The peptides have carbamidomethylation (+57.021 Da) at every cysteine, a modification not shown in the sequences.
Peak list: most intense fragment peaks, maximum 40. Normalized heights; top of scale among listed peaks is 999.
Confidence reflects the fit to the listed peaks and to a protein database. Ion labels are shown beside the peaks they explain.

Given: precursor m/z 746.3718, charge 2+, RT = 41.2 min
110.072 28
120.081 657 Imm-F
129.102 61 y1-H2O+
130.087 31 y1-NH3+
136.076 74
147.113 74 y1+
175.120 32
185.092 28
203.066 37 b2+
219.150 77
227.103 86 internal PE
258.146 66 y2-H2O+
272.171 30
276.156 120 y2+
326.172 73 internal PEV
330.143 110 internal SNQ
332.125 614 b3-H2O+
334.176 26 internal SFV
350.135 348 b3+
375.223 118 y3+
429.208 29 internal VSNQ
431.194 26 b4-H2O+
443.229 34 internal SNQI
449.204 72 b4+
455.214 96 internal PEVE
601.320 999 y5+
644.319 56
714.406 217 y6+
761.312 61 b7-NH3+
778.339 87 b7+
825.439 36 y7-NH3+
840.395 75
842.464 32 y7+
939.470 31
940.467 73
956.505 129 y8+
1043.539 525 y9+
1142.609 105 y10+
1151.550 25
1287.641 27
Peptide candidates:
1) N[Deamidated]SFVSNQIPEVEK: 99%
Formula: C65H102N16O24
Source protein: Putative ATP-dependent RNA helicase DHX57 (DHX57, Q6P158)

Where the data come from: This one is from Homo sapiens. Peptide fragmentation: HCD.